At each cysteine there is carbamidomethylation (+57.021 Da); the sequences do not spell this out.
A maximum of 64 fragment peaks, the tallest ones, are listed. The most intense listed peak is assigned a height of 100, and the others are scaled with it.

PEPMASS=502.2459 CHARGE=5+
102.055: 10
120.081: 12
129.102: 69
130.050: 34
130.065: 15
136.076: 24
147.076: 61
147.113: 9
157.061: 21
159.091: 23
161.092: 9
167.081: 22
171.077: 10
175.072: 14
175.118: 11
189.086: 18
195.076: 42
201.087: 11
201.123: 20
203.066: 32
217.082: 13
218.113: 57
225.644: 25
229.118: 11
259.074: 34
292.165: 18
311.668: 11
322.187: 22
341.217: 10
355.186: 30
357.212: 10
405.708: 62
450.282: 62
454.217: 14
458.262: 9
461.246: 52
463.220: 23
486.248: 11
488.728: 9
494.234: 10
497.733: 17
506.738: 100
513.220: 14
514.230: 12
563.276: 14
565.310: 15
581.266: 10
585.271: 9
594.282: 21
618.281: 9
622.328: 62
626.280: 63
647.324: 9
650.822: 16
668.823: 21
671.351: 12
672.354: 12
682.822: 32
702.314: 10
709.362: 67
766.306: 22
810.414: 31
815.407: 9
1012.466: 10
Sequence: EM[+15.9949]YKTDLEKDIISDTSGDFRK (99%)
Elemental formula: C107H171N27O40S
Monoisotopic mass: 2506.1897 Da
Mass error: +1.3 ppm
Bond coverage: 10 of 20
Neutral mass: 2506.193 Da
Residues whose order the peaks leave open: E1-K4, T5-I11, F19-R20
What each peak is: 102.055: a1 | 120.081: immonium F | 129.102: y1-H2O | 136.076: immonium Y | 147.113: y1 | 161.092: internal TS-CO | 171.077: internal TS-H2O | 175.072: internal SD-CO | 189.086: internal TS | 201.123: internal IS | 203.066: internal SD | 217.082: internal TD | 225.644: y3++ | 229.118: internal DL | 259.074: b2-H2O | 292.165: internal YK | 311.668: y5++ | 355.186: y6++ | 357.212: internal KDI | 405.708: y7++ | 450.282: y3 | 454.217: y8-H2O++ | 458.262: internal KTDL | 463.220: y8++ | 497.733: y9-H2O++ | 506.738: y9++ | 563.276: y10++ | 565.310: y4 | 622.328: y5 | 626.280: b10-H2O++ | 647.324: y17+++ | 668.823: y12-NH3++ | 682.822: b11-H2O++ | 709.362: y6 | 766.306: b6-H2O | 810.414: y7 | 1012.466: y9

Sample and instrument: The sample was obtained from Homo sapiens. Sample conditions: material: cell line; strain: OVCA433. Digestion enzyme: trypsin. Note that fragmentation was by HCD.